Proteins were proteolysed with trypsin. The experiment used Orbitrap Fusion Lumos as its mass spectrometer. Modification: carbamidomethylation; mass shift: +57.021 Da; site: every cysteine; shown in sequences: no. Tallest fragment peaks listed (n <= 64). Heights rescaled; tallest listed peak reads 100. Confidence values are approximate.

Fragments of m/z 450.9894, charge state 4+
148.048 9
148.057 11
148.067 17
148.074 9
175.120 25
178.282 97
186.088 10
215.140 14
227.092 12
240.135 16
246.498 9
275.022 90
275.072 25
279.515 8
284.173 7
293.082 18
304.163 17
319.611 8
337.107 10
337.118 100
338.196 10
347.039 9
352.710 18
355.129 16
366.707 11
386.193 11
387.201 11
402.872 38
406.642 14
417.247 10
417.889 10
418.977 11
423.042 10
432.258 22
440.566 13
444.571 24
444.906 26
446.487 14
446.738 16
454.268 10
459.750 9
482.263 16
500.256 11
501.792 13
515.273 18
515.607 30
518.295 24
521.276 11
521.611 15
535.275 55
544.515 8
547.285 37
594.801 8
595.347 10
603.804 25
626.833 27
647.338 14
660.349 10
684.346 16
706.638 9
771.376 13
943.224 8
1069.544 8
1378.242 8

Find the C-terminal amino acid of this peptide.
Arginine, i.e. R.

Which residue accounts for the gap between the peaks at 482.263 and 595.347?
The interval measures 113.084 and matches leucine or isoleucine (L/I), residue mass 113.084.

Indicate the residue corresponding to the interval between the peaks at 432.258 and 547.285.
Difference 115.027, in line with aspartate (D) (residue mass 115.027).

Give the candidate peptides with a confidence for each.
(pyro)-QKEILHANISHDKER (confident, 99%)

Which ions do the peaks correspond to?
{"175.120": "y1", "304.163": "y2", "432.258": "y3", "547.285": "y4", "684.346": "y5", "771.376": "y6", "386.193": "y6++", "1069.544": "y9", "535.275": "y9++", "603.804": "y10++", "402.872": "y10+++", "660.349": "y11++", "440.566": "y11+++", "521.276": "y13+++", "240.135": "b2", "482.263": "b4", "595.347": "b5", "366.707": "b6++", "594.801": "y10-H2O++", "454.268": "a4", "446.487": "precursor-H2O++++", "446.738": "precursor-NH3++++", "521.611": "y13+++ M+1"}

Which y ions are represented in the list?
y1, y2, y3, y4, y5, y6, y9, y10, y11 and y13.

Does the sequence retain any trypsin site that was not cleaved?
missed=2; after K2 and K13.

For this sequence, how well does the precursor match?
Theoretical m/z = 450.9892, thus error = +0.4 ppm.

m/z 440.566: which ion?
The signal at m/z 440.566 corresponds to y11+++, namely the last 11 residues (LHANISHDKER), charge 3+.